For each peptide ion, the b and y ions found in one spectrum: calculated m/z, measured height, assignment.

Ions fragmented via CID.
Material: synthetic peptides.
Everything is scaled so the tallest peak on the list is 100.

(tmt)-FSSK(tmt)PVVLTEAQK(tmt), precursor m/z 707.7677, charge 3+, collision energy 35
376.2757 22 y1
377.2386 9 b1
454.7839 38 b4^2
464.2707 4 b2
503.3103 6 b5^2
504.3343 28 y2
551.3027 4 b3
552.8445 47 b6^2
558.8449 1 y8^2
575.3714 51 y3
602.3787 86 b7^2
658.9208 100 b8^2
773.9659 4 b10^2
786.0002 6 y10^2
805.4617 54 y5
809.4844 43 b11^2
829.5163 7 y11^2
873.0323 45 y12^2
908.5605 6 b4
918.5458 39 y6
1017.6142 15 y7
1104.6818 2 b6
1116.6826 2 y8
1203.7501 4 b7
1213.7354 17 y9
1316.8342 2 b8
1617.9617 1 b11

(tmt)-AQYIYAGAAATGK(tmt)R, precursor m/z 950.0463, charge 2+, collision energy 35
301.2073 17 b1
429.2659 50 b2
592.3292 83 b3
654.3853 17 y11^2
690.4460 50 y4
705.4133 67 b4
735.9169 17 y12^2
761.4831 33 y5
799.9462 17 y13^2
832.5202 50 y6
862.9904 100 b13^2
868.4766 83 b5
903.5573 50 y7
996.5352 33 b7
1031.6160 67 y9
1067.5723 33 b8
1138.6094 17 b9
1194.6792 100 y10
1307.7633 33 y11
1470.8267 17 y12

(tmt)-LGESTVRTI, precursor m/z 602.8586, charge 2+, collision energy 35
233.1496 4 y2
343.2543 20 b1
389.2507 3 y3
400.2757 9 b2
486.7874 100 b7^2
488.3191 7 y4
529.3184 66 b3
537.3113 38 b8^2
616.3503 9 b4
676.3988 48 y6
717.3980 30 b5
805.4414 5 y7
816.4664 30 b6
862.4629 48 y8

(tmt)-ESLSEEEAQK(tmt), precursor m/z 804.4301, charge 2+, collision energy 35
359.2128 55 b1
376.2757 61 y1
417.2319 2 y5^2
446.2448 57 b2
504.3343 38 y2
559.3289 55 b3
575.3714 100 y3
646.3609 40 b4
704.4140 67 y4
775.4035 71 b5
833.4566 63 y5
904.4461 69 b6
962.4992 38 y6
1033.4886 91 b7
1049.5312 97 y7
1104.5258 45 b8
1162.6154 34 y8
1232.5844 52 b9
1249.6473 78 y9

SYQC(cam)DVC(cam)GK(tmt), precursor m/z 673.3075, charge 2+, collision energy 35
251.1026 2 b2
376.2757 23 y1
379.1612 4 b3
404.2152 2 y5^2
433.2972 52 y2
484.2306 6 y6^2
539.1918 21 b4
548.2598 59 y7^2
593.3278 100 y3
629.7915 25 y8^2
654.2188 14 b5
692.3962 16 y4
753.2872 27 b6
807.4232 17 y5
913.3179 17 b7
967.4539 33 y6
970.3394 8 b8
1095.5125 2 y7

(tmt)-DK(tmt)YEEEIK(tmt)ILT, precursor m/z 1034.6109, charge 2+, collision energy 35
345.1971 4 b1
473.3127 1 y6^2
626.8267 3 b6^2
683.3688 2 b7^2
702.4550 4 b2
703.4915 7 y4
816.5756 8 y5
861.9977 72 b8^2
862.5159 100 y10^2
865.5184 4 b3
918.5397 88 b9^2
945.6182 5 y6
975.0818 58 b10^2
994.5610 22 b4
1074.6608 5 y7
1123.6035 8 b5
1203.7034 3 y8
1252.6461 13 b6
1365.7302 9 b7
1366.7667 8 y9
1724.0247 3 y10